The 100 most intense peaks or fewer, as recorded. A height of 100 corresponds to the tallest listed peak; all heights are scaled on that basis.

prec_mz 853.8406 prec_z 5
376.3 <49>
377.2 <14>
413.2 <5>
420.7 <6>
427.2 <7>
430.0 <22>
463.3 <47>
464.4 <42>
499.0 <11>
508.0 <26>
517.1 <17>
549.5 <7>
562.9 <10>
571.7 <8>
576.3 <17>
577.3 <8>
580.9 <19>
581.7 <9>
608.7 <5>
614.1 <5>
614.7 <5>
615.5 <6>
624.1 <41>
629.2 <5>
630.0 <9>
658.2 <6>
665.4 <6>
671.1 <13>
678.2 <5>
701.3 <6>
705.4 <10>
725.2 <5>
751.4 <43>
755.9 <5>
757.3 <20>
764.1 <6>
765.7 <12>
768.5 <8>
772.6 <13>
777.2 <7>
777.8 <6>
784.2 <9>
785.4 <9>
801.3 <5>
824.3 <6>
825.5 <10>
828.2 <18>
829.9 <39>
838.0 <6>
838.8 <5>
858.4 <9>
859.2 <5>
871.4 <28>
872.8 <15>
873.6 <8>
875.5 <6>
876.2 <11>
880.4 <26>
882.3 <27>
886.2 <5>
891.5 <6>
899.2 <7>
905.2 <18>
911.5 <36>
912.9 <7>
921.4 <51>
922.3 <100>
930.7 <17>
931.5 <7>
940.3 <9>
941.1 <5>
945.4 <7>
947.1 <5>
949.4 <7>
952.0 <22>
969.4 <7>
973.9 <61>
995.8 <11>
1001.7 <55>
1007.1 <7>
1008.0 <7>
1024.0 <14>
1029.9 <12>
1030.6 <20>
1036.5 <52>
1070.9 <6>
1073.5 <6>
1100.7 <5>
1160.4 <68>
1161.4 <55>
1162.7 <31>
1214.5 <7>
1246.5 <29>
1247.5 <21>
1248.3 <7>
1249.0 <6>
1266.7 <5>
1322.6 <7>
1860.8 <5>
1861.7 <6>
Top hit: (tmt)-ALDEVTSSQPPPPPPPPPPTQEAQETTPSLDEELSK(tmt)
Reliability: fairly high, 90%
Chemical formula: C182[13C]8H300N42[15N]2O66; Matched intensity: 27%; Bonds covered: 11 of 35; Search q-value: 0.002; Protein match: Drebrin (Dbn1, Q9QXS6); Residues: 403-438; Taxon: Mus musculus; Precursor neutral mass: 4264.167 Da; Order not fixed by the main ion series: A1-E4, S8-Q9, P10-T27, P28-L30, D31-E32
Matched peaks:
376.3 → y1
463.3 → y2
576.3 → y3
705.4 → y4
949.4 → y6
1246.5 → y9
624.1 → y9++
658.2 → b4
757.3 → b5
858.4 → b6
945.4 → b7
1160.4 → b9
580.9 → b9++
377.2 → y1 iso1
577.3 → y3 iso1
859.2 → b6 iso1
1161.4 → b9 iso1
1247.5 → y9 iso1

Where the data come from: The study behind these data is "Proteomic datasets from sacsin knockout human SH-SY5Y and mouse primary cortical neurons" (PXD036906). Species sampled: Mus musculus. Cleaved with trypsin. How were the ions fragmented? By CID. The fragment scans are low resolution (about ±0.5 m/z).